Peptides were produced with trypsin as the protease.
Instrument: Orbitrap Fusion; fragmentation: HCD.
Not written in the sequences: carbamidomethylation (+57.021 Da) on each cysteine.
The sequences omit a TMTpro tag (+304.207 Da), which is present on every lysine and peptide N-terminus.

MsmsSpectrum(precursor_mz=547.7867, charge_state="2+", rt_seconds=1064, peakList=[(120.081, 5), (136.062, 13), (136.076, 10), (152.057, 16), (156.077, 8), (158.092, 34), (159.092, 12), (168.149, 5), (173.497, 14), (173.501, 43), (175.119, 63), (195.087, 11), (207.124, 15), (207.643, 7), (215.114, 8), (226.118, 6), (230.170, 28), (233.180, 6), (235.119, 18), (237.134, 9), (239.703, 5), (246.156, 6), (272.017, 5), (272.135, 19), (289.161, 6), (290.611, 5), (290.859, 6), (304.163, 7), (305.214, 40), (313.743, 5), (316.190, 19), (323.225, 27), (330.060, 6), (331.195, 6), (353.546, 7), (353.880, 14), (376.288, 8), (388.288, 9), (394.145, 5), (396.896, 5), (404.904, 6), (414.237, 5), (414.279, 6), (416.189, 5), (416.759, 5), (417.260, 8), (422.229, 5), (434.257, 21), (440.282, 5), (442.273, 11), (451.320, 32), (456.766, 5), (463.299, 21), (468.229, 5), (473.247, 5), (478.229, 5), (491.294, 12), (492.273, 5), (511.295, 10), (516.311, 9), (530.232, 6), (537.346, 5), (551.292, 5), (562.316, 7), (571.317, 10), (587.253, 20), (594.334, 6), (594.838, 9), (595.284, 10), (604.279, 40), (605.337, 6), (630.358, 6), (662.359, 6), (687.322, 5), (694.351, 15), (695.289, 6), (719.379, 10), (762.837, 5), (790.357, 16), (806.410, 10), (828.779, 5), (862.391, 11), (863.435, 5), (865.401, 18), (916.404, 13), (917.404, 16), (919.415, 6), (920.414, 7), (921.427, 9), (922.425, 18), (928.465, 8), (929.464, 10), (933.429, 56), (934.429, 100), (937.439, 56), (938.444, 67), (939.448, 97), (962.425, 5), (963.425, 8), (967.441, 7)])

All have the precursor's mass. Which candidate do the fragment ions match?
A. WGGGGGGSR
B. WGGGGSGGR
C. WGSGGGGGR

Choice B, WGGGGSGGR. Matched fragment ions of the b and y series: 6 for A, 9 for B and 6 for C.

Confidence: secure, 99%
Marked peaks: 158.09 = y1-NH3; 159.09 = immonium W; 175.12 = y1; 215.11 = y2-NH3; 272.14 = y3-NH3; 289.16 = y3; 305.21 = whole tag; 416.19 = y5-NH3; 463.30 = a1; 491.29 = b1; 530.23 = y7-NH3; 587.25 = y8-NH3; 604.28 = y8; 605.34 = b3; 662.36 = b4; 719.38 = b5; 806.41 = b6; 863.44 = b7